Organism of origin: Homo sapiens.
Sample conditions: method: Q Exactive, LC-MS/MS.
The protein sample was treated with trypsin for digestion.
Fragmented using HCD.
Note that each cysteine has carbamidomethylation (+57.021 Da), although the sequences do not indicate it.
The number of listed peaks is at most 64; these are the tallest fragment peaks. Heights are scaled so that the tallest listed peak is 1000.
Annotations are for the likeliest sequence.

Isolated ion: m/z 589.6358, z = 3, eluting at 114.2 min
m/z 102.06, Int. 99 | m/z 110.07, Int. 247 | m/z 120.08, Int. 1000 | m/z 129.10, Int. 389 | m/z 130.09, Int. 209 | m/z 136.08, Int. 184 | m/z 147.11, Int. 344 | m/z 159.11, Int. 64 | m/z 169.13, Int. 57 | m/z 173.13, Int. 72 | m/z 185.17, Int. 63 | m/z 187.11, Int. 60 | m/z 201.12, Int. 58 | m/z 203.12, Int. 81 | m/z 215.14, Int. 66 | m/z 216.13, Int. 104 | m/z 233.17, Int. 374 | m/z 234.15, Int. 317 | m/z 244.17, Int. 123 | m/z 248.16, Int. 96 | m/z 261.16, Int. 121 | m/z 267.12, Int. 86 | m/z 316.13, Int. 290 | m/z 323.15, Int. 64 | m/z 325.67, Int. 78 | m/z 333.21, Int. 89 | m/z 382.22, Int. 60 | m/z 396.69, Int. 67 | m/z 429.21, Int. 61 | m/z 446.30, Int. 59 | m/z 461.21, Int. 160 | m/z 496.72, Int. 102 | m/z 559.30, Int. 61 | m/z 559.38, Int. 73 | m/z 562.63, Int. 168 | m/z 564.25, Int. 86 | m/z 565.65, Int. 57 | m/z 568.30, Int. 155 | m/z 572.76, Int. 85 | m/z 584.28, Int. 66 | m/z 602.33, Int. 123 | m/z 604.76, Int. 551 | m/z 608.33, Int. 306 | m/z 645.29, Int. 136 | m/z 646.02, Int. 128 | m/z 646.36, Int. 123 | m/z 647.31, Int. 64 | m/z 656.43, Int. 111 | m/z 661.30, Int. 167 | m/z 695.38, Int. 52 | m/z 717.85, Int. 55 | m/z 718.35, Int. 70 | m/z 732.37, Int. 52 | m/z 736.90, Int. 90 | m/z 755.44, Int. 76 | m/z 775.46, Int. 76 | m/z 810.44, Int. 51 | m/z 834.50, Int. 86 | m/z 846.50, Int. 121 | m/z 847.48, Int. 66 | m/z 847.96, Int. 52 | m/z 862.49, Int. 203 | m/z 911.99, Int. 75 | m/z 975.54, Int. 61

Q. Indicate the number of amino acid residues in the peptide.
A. It contains 15 residues.

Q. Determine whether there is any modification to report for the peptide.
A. Yes, this peptide carries oxidation on M1.

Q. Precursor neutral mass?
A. M = (m/z − 1.00728) × 3 = 1765.886 Da.

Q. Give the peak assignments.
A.
147.11 y1 +K
234.15 y2 +S
333.21 y3 +V
446.30 y4 +L
559.38 y5 +I
775.46 y7 +TD
846.50 y8 +A
975.54 y9 +E
736.90 y13(2+)
810.44 y14(2+) +F
645.29 b5
323.15 b5(2+)
396.69 b6(2+) +F
461.21 b7(2+) +E
496.72 b8(2+) +A
604.76 b10(2+) +TD
661.30 b11(2+) +I
717.85 b12(2+) +L
129.10 y1-H2O
130.09 y1-NH3
216.13 y2-H2O
215.14 y4-NH3(2+)
267.12 a2
568.30 p-CH4SO(3+)
159.11 VS-CO internal
187.11 VS internal
102.06 imm(E)
110.07 imm(H)
120.08 imm(F)
718.35 b12(2+) isotope

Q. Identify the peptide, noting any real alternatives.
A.
1. M[+15.9949]FGRHFEATDILVSK, secure

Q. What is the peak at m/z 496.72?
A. The ion observed at m/z 496.72 is b8(2+). It represents the first 8 residues (MFGRHFEA), charge 2+.

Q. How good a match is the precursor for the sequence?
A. Since the calculated m/z is 589.6347, the error works out to +1.9 ppm.

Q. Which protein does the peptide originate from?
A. Eukaryotic translation initiation factor 5B (EIF5B, O60841), residues 1171 to 1185.

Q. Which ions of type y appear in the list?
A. y1, y2, y3, y4, y5, y7, y8, y9, y13 and y14.